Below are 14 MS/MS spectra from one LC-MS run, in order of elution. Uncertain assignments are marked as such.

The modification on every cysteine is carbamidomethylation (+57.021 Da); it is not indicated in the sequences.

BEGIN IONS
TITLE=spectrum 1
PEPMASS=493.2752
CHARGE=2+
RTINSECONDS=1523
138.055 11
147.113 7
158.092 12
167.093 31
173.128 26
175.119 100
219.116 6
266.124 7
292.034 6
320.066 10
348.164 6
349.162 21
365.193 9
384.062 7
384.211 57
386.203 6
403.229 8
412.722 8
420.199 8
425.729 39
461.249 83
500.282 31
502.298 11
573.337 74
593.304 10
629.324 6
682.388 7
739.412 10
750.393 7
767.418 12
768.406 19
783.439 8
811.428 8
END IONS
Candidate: SLREPVER (0.90)
Formula: C41H72N14O14; Matched intensity: 45%; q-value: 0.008; Observed mass: 984.536 Da; Order not shown by the fragments: S1-R3
Fragment matches: 158.092 [y1-NH3] | 173.128 [a2] | 175.119 [y1] | 384.211 [y6-H2O(2+)] | 386.203 [y3-NH3] | 403.229 [y3] | 500.282 [y4] | 629.324 [y5] | 682.388 [b6] | 767.418 [y6-H2O] | 768.406 [y6-NH3] | 783.439 [a7] | 811.428 [b7]

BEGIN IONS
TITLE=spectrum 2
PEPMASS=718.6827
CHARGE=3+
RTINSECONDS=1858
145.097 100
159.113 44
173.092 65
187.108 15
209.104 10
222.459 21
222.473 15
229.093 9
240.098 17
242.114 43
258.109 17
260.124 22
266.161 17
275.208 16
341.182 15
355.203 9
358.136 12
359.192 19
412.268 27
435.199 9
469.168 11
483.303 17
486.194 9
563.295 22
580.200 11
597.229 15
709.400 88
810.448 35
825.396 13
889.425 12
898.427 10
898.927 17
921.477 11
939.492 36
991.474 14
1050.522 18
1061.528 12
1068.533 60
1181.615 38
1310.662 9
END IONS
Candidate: unidentified
Observed mass: 2153.026 Da

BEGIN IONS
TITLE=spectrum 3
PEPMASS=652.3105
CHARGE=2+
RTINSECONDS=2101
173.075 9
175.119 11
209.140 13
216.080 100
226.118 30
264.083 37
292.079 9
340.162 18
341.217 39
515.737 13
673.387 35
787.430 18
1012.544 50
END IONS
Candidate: CMPQNPSTVAAK (0.90)
Formula: C53H90N16O18S2; Matched intensity: 44%; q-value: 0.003; Observed mass: 1302.606 Da; Order not shown by the fragments: C1-M2, P3-Q4, P6-K12
Fragment matches: 264.083 [a2] | 292.079 [b2] | 340.162 [internal PQN] | 673.387 [y7] | 787.430 [y8] | 1012.544 [y10]

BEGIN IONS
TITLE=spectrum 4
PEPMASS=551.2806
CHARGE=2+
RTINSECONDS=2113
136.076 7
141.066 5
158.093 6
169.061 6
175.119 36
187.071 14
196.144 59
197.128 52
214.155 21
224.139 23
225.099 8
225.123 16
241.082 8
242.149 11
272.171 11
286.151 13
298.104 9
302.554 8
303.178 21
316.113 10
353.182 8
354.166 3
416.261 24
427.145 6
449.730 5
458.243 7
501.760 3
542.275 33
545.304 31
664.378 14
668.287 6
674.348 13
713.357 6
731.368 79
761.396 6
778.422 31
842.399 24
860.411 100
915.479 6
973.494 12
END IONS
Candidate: QLEGEELQR (0.99)
Formula: C45H76N14O18; Matched intensity: 69%; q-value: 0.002; Observed mass: 1100.547 Da; Order not shown by the fragments: none
Fragment matches: 158.093 [y1-NH3] | 169.061 [internal EG-H2O] | 175.119 [y1] | 187.071 [internal EG] | 214.155 [a2] | 224.139 [b2-H2O] | 225.123 [b2-NH3] | 242.149 [b2] | 286.151 [y2-NH3] | 298.104 [internal EGE-H2O] | 303.178 [y2] | 316.113 [internal EGE] | 353.182 [b3-H2O] | 354.166 [b3-NH3] | 416.261 [y3] | 542.275 [precursor-H2O(2+)] | 545.304 [y4] | 668.287 [b6-H2O] | 674.348 [y5] | 713.357 [y6-H2O] | 731.368 [y6] | 842.399 [y7-H2O] | 860.411 [y7] | 973.494 [y8]

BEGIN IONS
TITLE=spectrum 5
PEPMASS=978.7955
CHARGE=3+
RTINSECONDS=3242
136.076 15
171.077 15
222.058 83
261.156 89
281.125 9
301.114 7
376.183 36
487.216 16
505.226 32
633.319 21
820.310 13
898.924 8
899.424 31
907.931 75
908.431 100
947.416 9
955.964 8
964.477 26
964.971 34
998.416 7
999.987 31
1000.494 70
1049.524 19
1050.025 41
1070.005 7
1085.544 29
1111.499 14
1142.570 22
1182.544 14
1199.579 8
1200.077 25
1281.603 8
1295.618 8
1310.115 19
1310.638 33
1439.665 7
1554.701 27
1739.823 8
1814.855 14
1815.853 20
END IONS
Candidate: none found
Observed mass: 2933.365 Da

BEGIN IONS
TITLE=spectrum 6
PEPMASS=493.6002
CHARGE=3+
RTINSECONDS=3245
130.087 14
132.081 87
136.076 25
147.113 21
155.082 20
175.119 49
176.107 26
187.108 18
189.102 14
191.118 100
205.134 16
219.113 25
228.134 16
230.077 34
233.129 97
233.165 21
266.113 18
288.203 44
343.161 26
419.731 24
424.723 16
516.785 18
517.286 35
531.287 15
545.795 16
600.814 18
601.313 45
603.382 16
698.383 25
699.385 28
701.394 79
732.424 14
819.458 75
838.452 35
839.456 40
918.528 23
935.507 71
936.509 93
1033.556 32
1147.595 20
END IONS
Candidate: unidentified
Observed mass: 1477.779 Da

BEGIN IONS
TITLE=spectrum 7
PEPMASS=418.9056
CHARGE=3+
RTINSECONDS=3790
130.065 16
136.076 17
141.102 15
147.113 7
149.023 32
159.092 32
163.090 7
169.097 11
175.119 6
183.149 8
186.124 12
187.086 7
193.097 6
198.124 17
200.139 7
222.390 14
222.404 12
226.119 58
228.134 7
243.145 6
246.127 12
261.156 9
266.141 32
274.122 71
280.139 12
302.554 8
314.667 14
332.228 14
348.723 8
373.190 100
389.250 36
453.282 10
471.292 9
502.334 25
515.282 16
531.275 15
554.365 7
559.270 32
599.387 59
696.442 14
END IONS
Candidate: no peptide assigned
Observed mass: 1253.695 Da

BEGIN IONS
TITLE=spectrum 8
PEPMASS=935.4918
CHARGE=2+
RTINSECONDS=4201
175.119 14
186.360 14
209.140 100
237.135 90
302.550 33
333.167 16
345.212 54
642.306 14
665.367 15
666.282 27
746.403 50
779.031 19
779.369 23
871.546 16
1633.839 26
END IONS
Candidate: HVNEADIVFVSVNTPTK (0.90)
Formula: C83H132N22O27; Matched intensity: 75%; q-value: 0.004; Observed mass: 1868.969 Da; Order not shown by the fragments: H1-V2, N3-D6, V8-V10, S11-T14, P15-K17
Fragment matches: 209.140 [a2] | 237.135 [b2] | 333.167 [b3-H2O] | 345.212 [y3] | 666.282 [b6] | 746.403 [y7] | 779.369 [b7] | 1633.839 [y15]

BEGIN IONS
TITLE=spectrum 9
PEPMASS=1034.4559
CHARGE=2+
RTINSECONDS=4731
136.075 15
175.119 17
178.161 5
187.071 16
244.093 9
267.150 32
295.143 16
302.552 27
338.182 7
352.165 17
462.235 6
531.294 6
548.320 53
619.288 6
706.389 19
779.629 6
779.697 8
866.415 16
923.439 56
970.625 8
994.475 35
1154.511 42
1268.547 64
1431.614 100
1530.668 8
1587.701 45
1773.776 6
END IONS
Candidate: no peptide assigned
Observed mass: 2066.897 Da

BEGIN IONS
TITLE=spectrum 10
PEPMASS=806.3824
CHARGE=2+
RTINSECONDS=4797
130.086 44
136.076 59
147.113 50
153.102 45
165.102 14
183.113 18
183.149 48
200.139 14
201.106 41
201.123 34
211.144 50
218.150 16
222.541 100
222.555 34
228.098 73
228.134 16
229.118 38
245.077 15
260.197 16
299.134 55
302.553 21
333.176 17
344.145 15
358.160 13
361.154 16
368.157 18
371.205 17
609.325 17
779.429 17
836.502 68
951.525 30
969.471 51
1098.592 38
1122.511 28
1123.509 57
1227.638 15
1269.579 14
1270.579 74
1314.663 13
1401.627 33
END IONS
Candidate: ADLDEVCSLYLDAK (0.90)
Formula: C69H110N16O26S; Matched intensity: 25%; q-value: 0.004; Observed mass: 1610.750 Da; Order not shown by the fragments: A1-V6, C7-L9, Y10-L11
Fragment matches: 130.086 [y1-NH3] | 136.076 [Y immonium] | 147.113 [y1] | 200.139 [y2-H2O] | 201.123 [y2-NH3] | 218.150 [y2] | 333.176 [y3] | 344.145 [internal DLD] | 358.160 [internal LDE] | 361.154 [internal CSL] | 609.325 [y5] | 969.471 [y8]

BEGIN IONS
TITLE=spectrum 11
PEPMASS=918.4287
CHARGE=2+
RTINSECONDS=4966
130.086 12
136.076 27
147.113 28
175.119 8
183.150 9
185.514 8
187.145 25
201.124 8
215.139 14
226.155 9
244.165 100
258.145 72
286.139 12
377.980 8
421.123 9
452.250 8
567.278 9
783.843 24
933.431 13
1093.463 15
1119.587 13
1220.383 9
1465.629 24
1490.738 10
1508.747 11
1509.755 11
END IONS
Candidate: SGILGDSLCMENSLDPK (0.90)
Formula: C75H126N20O29S2; Matched intensity: 61%; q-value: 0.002; Observed mass: 1834.843 Da; Order not shown by the fragments: S1-I3, G5-L8, M10-D15
Fragment matches: 130.086 [y1-NH3] | 147.113 [y1] | 201.124 [internal SL] | 226.155 [y2-H2O] | 244.165 [y2] | 258.145 [b3] | 286.139 [internal LGD] | 421.123 [internal CME] | 933.431 [y8] | 1093.463 [y9] | 1465.629 [y13]

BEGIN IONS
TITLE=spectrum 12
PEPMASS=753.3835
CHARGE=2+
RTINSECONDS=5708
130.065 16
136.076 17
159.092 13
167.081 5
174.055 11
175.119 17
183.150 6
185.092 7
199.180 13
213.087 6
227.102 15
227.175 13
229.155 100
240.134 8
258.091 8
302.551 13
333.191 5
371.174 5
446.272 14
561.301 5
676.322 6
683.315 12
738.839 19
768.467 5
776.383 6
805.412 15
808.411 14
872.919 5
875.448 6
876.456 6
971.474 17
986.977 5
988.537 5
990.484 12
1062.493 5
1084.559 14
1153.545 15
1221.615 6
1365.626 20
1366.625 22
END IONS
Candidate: no confident match
Observed mass: 1504.752 Da

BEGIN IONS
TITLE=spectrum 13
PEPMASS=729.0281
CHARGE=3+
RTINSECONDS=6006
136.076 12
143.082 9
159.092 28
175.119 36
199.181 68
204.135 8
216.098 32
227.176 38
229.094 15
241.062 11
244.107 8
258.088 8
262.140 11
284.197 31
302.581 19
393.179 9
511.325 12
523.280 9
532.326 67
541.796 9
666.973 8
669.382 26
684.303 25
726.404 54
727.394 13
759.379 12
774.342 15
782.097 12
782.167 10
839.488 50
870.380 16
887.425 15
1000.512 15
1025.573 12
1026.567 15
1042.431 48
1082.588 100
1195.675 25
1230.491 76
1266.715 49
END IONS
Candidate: none found
Observed mass: 2184.062 Da

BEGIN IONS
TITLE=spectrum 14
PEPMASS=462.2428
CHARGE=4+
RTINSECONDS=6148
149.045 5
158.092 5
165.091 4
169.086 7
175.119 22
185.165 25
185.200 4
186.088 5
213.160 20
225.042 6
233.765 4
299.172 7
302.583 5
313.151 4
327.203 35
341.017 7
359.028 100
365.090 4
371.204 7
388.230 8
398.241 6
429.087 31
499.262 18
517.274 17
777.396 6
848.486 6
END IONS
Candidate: unidentified
Observed mass: 1844.942 Da

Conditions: The specimen is from Cajanus cajan. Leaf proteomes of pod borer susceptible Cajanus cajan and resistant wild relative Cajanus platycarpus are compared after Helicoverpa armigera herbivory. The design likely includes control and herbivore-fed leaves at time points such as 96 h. Leaf protein extraction, FASP digestion with trypsin, C18 stage-tip cleanup, LC-MS/MS on Q Exactive HF. The sample: material: leaf. Proteins were proteolysed with trypsin. Which instrument? Q Exactive HF.